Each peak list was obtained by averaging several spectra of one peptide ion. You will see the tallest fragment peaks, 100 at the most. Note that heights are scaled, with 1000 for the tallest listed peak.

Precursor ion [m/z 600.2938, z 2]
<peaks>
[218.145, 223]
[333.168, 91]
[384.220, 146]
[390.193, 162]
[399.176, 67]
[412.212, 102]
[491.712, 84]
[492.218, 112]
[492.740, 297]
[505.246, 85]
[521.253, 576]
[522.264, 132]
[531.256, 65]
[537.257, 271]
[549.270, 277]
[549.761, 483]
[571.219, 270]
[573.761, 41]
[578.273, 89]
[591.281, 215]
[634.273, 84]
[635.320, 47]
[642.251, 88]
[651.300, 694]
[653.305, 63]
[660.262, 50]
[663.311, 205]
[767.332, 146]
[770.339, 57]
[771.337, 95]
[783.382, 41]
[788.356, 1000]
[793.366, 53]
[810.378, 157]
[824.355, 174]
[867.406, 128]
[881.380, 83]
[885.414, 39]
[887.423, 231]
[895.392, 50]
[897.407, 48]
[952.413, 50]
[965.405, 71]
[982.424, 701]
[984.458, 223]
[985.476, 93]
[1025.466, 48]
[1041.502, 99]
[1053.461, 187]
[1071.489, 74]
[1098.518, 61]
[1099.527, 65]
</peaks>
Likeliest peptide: TGGPVHNFGDAK
Estimated confidence: 99%
Modified residues: none; Elemental formula: C52H78N16O17; Share of listed intensity explained: 78%
Peak annotations:
* 218.145 = y2+
* 333.168 = y3+
* 384.220 = a5+
* 390.193 = y4+
* 399.176 = internal-HNF
* 412.212 = b5+
* 491.712 = b10++
* 492.740 = y9++
* 521.253 = y10++
* 531.256 = b6-H2O+
* 537.257 = y5+
* 549.270 = b6+
* 549.761 = y11++
* 591.281 = prec-H2O++
* 634.273 = y6-NH3+
* 635.320 = a7+
* 651.300 = y6+
* 663.311 = b7+
* 770.339 = y7-H2O+
* 771.337 = y7-NH3+
* 788.356 = y7+
* 810.378 = b8+
* 867.406 = b9+
* 887.423 = y8+
* 965.405 = b10-NH3+
* 982.424 = b10+
* 1025.466 = a11+
* 1041.502 = y10+
* 1053.461 = b11+
* 1098.518 = y11+
* 1099.527 = y11+ isotope

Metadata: Sample source (organism): Zea mays. Fragmentation method: CID.